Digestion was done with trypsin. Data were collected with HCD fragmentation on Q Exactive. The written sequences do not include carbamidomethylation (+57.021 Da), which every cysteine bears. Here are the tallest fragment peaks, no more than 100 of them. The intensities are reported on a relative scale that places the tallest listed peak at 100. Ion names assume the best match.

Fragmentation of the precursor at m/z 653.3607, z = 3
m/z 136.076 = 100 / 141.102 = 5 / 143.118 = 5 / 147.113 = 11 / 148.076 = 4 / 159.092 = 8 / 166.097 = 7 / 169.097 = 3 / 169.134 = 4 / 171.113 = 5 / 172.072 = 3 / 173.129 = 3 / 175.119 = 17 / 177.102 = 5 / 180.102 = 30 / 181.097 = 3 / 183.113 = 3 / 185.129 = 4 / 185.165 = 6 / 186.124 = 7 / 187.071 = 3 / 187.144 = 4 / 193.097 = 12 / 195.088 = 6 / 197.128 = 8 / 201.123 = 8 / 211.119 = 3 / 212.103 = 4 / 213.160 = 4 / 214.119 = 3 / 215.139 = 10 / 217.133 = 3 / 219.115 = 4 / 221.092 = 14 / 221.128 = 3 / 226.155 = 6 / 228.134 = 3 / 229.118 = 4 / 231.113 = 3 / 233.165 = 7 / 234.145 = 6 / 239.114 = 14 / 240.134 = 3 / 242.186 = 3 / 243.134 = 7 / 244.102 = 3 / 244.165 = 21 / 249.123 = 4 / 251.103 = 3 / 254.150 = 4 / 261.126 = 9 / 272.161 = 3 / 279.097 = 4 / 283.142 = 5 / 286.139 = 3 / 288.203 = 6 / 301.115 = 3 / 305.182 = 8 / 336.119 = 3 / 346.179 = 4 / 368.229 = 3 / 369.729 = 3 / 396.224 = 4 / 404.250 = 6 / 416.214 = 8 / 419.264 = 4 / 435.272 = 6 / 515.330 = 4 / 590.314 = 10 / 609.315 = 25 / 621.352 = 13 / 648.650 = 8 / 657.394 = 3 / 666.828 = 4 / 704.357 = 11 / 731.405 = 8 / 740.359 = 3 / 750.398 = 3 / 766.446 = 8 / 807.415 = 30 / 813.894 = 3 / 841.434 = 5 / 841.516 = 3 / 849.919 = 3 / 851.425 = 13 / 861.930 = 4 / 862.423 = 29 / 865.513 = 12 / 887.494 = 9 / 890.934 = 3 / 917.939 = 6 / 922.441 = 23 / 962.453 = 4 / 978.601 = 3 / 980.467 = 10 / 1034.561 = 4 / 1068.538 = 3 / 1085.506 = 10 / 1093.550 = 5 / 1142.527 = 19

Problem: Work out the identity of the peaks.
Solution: 141.102: a2 | 147.113: y1 | 169.097: b2 | 234.145: y2 | 254.150: b5-NH3^2 | 283.142: b3 | 305.182: y3 | 368.229: a4 | 396.224: b4 | 404.250: y4 | 590.314: y6 | 704.357: y7 | 766.446: b7 | 851.425: y8 | 865.513: b8 | 962.453: y9-H2O | 978.601: b9 | 980.467: y9 | 1093.550: y10

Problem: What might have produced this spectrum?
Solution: APNLKEIVIEFNGEVASK
Chance of being right: 99%
Apparently also in the isolation window: GLTFGVSEGILGR/2 at m/z 653.36, with 171.113: b2 | 175.119: y1 | 272.161: b3 | 515.330: y5 | 731.405: y7 | 887.494: y9 | 1034.561: y10